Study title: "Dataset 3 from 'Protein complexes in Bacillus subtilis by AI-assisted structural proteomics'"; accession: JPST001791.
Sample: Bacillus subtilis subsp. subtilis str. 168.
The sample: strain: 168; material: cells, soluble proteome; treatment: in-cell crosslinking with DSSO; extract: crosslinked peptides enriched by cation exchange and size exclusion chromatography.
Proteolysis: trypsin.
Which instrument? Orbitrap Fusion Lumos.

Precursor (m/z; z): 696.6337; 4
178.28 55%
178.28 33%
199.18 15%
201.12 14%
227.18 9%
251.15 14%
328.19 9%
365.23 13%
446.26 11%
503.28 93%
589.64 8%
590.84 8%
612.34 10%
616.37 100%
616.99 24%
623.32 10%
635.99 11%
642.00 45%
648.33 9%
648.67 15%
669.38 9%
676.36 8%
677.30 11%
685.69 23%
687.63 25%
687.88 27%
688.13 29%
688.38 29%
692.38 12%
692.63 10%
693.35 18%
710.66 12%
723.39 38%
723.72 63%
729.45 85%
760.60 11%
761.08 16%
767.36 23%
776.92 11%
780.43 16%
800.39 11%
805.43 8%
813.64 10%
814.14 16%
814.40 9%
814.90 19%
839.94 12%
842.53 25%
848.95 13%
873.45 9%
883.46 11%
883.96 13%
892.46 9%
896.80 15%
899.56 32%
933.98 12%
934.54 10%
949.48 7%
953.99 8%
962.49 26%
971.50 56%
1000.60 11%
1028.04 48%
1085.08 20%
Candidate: HLLLIDMHHIITDGSSTGILIGDLAK, probability 45%; alternatively HLLLIDMHHIITDGSSTGILIGDIAK, probability 45%
Observed mass: 2782.506 Da
Fragment annotation for the leading candidate:
  446.26 y4
  503.28 y5
  616.37 y6
  729.45 y7
  365.23 y7(2+)
  842.53 y8
  899.56 y9
  1000.60 y10
  251.15 b2
  612.34 b10(2+)
  776.92 b13(2+)
  805.43 b14(2+)
  848.95 b15(2+)
  892.46 b16(2+)
  971.50 b18(2+)
  1028.04 b19(2+)
  685.69 b19(3+)
  723.39 b20(3+)
  761.08 b21(3+)
  201.12 y2-NH3
  839.94 b15-H2O(2+)
  883.46 b16-H2O(2+)
  933.98 b17-H2O(2+)
  962.49 b18-H2O(2+)
  692.38 parent-NH3(4+)
  199.18 int LL-CO
  227.18 int LL
  692.63 parent-NH3(4+) isotope
  723.72 b20(3+) isotope
  883.96 b16-H2O(2+) isotope